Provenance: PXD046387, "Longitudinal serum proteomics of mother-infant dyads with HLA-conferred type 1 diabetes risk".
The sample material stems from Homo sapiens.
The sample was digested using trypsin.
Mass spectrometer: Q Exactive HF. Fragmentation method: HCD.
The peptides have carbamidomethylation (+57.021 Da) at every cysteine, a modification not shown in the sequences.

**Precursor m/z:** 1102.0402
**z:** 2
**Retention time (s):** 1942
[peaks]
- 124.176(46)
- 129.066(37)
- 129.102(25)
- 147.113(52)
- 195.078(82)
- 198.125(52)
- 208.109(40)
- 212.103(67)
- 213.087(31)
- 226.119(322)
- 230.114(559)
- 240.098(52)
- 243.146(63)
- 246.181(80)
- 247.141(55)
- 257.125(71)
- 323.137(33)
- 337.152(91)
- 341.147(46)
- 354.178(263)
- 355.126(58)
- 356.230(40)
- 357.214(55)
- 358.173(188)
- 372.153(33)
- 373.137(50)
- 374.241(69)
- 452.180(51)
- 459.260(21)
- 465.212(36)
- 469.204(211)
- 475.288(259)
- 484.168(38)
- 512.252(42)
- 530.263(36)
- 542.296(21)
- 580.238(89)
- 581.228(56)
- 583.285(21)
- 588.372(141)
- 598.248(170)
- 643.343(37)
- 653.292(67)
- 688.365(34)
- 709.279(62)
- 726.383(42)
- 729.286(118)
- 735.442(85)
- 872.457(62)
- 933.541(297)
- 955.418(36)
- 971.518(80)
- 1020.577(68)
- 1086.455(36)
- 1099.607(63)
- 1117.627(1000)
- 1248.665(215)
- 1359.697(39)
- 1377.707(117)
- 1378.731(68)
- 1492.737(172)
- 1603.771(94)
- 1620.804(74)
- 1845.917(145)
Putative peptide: TQQPQQDEMPSPTFLTQVK (firm, 99%)
Calculated monoisotopic mass: 2202.0627 Da
Precursor error: +1.4 ppm
Share of listed intensity explained: 82%
Protein match: Apolipoprotein C-II (APOC2, P02655)
Position in protein: 23-41
Protein's organism: Homo sapiens
Observed mass: 2202.066 Da
Termini: one end was not made by the enzyme
Residues the ladder does not order: T1-Q2, P4-Q5, P12-T13
Fragment matches:
mz,ion
147.113,y(1)
246.181,y(2)
374.241,y(3)
475.288,y(4)
588.372,y(5)
735.442,y(6)
933.541,y(8)
1020.577,y(9)
1117.627,y(10)
1248.665,y(11)
1377.707,y(12)
1492.737,y(13)
1620.804,y(14)
1845.917,y(16)
230.114,b(2)
358.173,b(3)
583.285,b(5)
955.418,b(8)
1086.455,b(9)
129.102,y(1)-H2O
356.230,y(3)-H2O
357.214,y(3)-NH3
1099.607,y(10)-H2O
1359.697,y(12)-H2O
1603.771,y(14)-NH3
212.103,b(2)-H2O
213.087,b(2)-NH3
341.147,b(3)-NH3
198.125,QP-CO internal
226.119,QP internal
257.125,QQ internal
354.178,QQP internal
355.126,QDE-H2O internal
372.153,QQD internal
373.137,QDE internal
459.260,PTFL internal
469.204,PQQD internal
530.263,PSPTF internal
598.248,PQQDE internal
643.343,PSPTFL internal
688.365,PTFLTQ internal
729.286,PQQDEM internal